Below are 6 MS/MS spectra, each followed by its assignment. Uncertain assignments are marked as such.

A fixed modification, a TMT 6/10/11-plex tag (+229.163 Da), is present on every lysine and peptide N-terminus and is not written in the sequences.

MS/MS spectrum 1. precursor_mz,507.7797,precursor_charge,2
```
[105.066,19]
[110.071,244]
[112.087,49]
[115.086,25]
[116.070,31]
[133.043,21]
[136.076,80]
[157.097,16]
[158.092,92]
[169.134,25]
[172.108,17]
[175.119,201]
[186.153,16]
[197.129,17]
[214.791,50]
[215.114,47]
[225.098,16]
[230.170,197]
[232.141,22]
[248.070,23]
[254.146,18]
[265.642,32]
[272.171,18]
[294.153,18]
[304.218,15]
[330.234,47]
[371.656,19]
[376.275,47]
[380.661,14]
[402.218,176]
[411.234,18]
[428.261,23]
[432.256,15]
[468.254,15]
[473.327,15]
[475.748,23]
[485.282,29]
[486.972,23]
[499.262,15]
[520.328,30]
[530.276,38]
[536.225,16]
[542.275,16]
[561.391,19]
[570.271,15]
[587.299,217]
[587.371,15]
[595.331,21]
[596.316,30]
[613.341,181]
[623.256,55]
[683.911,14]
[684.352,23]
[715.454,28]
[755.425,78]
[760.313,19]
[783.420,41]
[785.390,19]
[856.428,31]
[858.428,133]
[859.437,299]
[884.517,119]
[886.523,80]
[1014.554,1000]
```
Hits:
1. GDQGPVGR, 85%
Modifications: only the fixed ones
Backbone bonds with an ion: 6 of 7
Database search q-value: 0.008
Taxon: Homo sapiens
Order not fixed by the main ion series: G1-D2
Annotation: 175.119 is y1 | 232.141 is y2 | 428.261 is y4 | 485.282 is y5 | 613.341 is y6 | 402.218 is b2 | 530.276 is b3 | 587.299 is b4 | 684.352 is b5 | 783.420 is b6 | 158.092 is y1-NH3 | 215.114 is y2-NH3 | 411.234 is y4-NH3 | 468.254 is y5-NH3 | 596.316 is y6-NH3 | 570.271 is b4-NH3 | 755.425 is a6 | 499.262 is precursor-NH3 2+ | 1014.554 is precursor | 112.087 is imm. R-NH3 | 230.170 is whole tag

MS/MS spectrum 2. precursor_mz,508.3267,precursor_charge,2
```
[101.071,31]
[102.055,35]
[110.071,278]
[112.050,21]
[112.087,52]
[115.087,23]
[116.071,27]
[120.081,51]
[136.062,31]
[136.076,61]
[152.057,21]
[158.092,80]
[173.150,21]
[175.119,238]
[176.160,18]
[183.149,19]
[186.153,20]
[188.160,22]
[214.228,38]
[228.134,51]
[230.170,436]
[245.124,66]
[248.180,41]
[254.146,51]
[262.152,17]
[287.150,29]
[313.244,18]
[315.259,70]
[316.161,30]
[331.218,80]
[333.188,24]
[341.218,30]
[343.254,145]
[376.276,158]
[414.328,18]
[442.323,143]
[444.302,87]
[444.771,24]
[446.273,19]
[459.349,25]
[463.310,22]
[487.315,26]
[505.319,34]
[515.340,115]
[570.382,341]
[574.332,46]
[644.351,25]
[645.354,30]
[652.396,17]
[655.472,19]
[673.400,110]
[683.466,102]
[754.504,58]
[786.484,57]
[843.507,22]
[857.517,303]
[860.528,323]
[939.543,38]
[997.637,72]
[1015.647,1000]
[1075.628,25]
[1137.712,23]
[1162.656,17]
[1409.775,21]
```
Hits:
1. LVQIASR, 90%
Modifications: only the fixed ones
Backbone bonds with an ion: 6 of 6
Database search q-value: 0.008
Taxon: Homo sapiens
Order not fixed by the main ion series: none
Annotation: 175.119 is y1 | 262.152 is y2 | 333.188 is y3 | 446.273 is y4 | 574.332 is y5 | 673.400 is y6 | 343.254 is b1 | 442.323 is b2 | 570.382 is b3 | 683.466 is b4 | 754.504 is b5 | 158.092 is y1-NH3 | 245.124 is y2-NH3 | 316.161 is y3-NH3 | 315.259 is a1 | 414.328 is a2 | 655.472 is a4 | 1015.647 is precursor | 341.218 is int(VQI) | 101.071 is imm. Q | 112.087 is imm. R-NH3 | 230.170 is whole tag

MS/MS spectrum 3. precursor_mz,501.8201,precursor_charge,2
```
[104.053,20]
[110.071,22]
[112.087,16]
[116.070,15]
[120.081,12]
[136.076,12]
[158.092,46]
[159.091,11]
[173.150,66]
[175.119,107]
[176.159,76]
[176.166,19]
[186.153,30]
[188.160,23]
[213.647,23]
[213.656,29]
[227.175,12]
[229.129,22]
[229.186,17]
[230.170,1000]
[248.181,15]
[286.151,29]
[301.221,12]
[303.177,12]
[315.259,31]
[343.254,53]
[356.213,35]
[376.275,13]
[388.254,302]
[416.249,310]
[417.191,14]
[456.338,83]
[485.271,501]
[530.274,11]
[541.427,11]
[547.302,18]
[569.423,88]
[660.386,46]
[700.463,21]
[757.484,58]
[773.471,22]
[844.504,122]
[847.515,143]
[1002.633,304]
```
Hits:
1. LLLMGAR, 90%
Modifications: only the fixed ones
Backbone bonds with an ion: 6 of 6
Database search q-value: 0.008
Taxon: Homo sapiens
Order not fixed by the main ion series: none
Annotation: 175.119 is y1 | 303.177 is y3 | 547.302 is y5 | 660.386 is y6 | 343.254 is b1 | 456.338 is b2 | 569.423 is b3 | 700.463 is b4 | 757.484 is b5 | 158.092 is y1-NH3 | 229.129 is y2-NH3 | 286.151 is y3-NH3 | 417.191 is y4-NH3 | 530.274 is y5-NH3 | 315.259 is a1 | 541.427 is a3 | 1002.633 is precursor | 104.053 is imm. M | 112.087 is imm. R-NH3 | 230.170 is whole tag

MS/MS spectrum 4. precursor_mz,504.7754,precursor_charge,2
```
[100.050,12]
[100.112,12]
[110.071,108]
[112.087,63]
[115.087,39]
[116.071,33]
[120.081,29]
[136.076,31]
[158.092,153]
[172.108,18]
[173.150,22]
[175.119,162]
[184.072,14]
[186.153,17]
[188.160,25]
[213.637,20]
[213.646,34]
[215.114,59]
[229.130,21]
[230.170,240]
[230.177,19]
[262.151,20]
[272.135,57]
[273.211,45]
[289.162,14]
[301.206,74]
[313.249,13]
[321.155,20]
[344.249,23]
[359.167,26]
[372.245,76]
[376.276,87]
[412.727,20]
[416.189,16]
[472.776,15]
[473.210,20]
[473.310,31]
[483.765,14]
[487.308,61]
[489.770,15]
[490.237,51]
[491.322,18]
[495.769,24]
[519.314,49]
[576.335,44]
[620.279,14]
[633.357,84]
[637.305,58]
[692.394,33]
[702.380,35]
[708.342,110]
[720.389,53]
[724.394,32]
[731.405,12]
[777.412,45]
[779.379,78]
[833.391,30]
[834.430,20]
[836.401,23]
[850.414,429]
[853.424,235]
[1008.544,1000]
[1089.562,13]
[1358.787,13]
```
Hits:
1. AAFGGSGGR, 98%
Modifications: only the fixed ones
Backbone bonds with an ion: 8 of 8
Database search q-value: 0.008
Taxon: Homo sapiens
Order not fixed by the main ion series: none
Annotation: 175.119 is y1 | 289.162 is y3 | 490.237 is y6 | 637.305 is y7 | 708.342 is y8 | 301.206 is b1 | 372.245 is b2 | 519.314 is b3 | 576.335 is b4 | 633.357 is b5 | 720.389 is b6 | 777.412 is b7 | 834.430 is b8 | 158.092 is y1-NH3 | 215.114 is y2-NH3 | 272.135 is y3-NH3 | 359.167 is y4-NH3 | 416.189 is y5-NH3 | 473.210 is y6-NH3 | 620.279 is y7-NH3 | 702.380 is b6-H2O | 273.211 is a1 | 344.249 is a2 | 491.322 is a3 | 692.394 is a6 | 495.769 is precursor-H2O 2+ | 1008.544 is precursor | 112.087 is imm. R-NH3 | 120.081 is imm. F | 230.170 is whole tag

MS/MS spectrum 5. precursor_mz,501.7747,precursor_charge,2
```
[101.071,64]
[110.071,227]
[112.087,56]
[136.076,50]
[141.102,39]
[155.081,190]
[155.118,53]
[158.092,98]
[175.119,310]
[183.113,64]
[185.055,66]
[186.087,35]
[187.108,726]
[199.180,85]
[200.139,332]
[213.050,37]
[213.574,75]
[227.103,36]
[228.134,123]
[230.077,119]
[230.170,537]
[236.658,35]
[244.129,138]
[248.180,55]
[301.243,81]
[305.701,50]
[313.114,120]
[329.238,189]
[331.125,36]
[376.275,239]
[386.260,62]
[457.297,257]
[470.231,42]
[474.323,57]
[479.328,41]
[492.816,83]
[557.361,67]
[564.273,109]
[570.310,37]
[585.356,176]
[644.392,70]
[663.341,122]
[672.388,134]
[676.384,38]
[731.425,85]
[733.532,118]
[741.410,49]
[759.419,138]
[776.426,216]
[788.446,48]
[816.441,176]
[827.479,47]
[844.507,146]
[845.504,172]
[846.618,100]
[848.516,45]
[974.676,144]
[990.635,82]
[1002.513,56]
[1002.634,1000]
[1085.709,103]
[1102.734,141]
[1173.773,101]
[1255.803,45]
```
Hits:
1. VQQSSGPA, 75%
Annotation: 187.108 is y2 | 244.129 is y3 | 329.238 is b1 | 457.297 is b2 | 585.356 is b3 | 672.388 is b4 | 759.419 is b5 | 816.441 is b6 | 741.410 is b5-H2O | 301.243 is a1 | 557.361 is a3 | 644.392 is a4 | 731.425 is a5 | 788.446 is a6 | 101.071 is imm. Q | 230.170 is whole tag

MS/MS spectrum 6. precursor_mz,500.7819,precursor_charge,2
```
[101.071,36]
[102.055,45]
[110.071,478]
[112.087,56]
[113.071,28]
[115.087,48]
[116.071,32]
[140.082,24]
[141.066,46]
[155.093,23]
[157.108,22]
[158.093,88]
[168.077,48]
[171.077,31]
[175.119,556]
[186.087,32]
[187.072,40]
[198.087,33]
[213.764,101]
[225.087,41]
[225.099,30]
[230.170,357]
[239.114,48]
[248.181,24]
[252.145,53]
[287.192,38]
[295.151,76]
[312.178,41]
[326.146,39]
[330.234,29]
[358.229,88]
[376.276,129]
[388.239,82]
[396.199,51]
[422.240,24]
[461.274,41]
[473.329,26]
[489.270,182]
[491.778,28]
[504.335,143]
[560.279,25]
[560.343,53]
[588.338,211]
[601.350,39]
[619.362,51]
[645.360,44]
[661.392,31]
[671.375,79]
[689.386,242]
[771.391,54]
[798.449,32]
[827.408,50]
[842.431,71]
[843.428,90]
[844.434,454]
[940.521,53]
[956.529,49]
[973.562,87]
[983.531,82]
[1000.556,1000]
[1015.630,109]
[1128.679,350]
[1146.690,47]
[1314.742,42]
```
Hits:
1. GAMVTHR, 85%
Modifications: only the fixed ones
Backbone bonds with an ion: 6 of 6
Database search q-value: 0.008
Taxon: Homo sapiens
Order not fixed by the main ion series: none
Annotation: 175.119 is y1 | 312.178 is y2 | 287.192 is b1 | 358.229 is b2 | 489.270 is b3 | 588.338 is b4 | 689.386 is b5 | 157.108 is y1-H2O | 158.093 is y1-NH3 | 295.151 is y2-NH3 | 396.199 is y3-NH3 | 671.375 is b5-H2O | 330.234 is a2 | 461.274 is a3 | 560.343 is a4 | 661.392 is a5 | 491.778 is precursor-H2O 2+ | 1000.556 is precursor | 110.071 is imm. H | 112.087 is imm. R-NH3 | 230.170 is whole tag

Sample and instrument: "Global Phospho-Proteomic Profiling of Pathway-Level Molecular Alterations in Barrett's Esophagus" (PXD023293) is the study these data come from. Organism: Homo sapiens. Recorded for this sample: material: esophageal biopsy; multiplexed: Barrett's esophagus, paired adjacent normal and non-Barrett's control biopsies. Digestion enzyme: trypsin. Data acquired on Q Exactive HF-X. These are deconvoluted peaks, so an ion of higher charge, the precursor included, can appear at its 1+ m/z.